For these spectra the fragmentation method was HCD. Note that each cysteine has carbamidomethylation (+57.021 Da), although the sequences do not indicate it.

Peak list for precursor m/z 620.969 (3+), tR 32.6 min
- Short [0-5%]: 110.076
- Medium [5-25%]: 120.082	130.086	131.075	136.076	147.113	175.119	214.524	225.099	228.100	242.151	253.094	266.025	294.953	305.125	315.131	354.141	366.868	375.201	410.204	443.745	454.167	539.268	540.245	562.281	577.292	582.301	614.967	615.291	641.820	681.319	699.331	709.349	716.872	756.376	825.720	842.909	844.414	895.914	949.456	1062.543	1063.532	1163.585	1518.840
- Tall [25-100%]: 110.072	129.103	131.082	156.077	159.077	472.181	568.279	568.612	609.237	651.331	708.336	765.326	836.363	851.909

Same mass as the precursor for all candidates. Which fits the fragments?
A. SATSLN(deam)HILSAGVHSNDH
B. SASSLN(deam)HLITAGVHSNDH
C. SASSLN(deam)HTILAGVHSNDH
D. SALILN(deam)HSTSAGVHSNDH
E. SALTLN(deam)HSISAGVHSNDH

(C)

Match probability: 99%
What each peak is:
- immonium H, 110.072
- a2, 131.082
- y1, 156.077
- b2, 159.077
- internal HS, 225.099
- b3-H2O, 228.100
- internal LAG, 242.151
- y2-H2O, 253.094
- y5 2+, 305.125
- b4-H2O, 315.131
- internal N(deam)HT, 354.141
- y4-H2O, 454.167
- y4, 472.181
- y15 3+, 539.268
- y16 3+, 568.279
- y16 3+ iso1, 568.612
- b12 2+, 577.292
- y11 2+, 582.301
- y5, 609.237
- precursor-H2O 3+, 614.967
- precursor-NH3 3+, 615.291
- y12-H2O 2+, 641.820
- y13-H2O 2+, 699.331
- y13 2+, 708.336
- y14-NH3 2+, 756.376
- y7, 765.326
- y8, 836.363
- y16-H2O 2+, 842.909
- b17-H2O 2+, 844.414
- y16 2+, 851.909
- y9, 949.456
- y10, 1062.543
- y11, 1163.585